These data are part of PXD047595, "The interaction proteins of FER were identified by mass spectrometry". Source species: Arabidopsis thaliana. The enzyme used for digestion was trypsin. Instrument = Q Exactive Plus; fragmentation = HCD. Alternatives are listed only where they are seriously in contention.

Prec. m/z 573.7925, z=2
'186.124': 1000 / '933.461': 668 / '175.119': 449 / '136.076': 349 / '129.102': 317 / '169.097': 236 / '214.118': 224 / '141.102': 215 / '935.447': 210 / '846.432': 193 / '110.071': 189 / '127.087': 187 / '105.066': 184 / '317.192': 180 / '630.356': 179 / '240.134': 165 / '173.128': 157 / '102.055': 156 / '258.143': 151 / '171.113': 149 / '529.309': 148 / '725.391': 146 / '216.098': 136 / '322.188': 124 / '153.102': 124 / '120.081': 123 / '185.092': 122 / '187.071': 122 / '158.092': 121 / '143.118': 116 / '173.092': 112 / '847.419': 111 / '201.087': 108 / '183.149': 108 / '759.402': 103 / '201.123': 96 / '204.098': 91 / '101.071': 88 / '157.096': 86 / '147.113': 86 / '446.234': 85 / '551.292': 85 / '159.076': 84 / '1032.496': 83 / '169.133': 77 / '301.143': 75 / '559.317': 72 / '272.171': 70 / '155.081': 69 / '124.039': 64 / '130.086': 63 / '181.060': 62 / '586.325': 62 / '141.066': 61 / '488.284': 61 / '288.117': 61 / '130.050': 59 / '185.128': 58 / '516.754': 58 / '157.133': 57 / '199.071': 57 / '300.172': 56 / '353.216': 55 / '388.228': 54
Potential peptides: {"NVSSEALEAAR": 0.99}
Formula: C46H79N15O19
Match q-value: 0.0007
Observed mass: 1145.570 Da
Cleavage: one end was not made by the enzyme
Residues the ladder does not order: N1-V2
Assignments: y1 +R at 175.119; y3 +AA at 317.192; y4 +E at 446.234; y5 +L at 559.317; y6 +A at 630.356; y7 +E at 759.402; y8 +S at 846.432; y9 +S at 933.461; b2 +NV at 214.118; y1-NH3 at 158.092; a2 at 186.124; int SEA at 288.117; E immonium at 102.055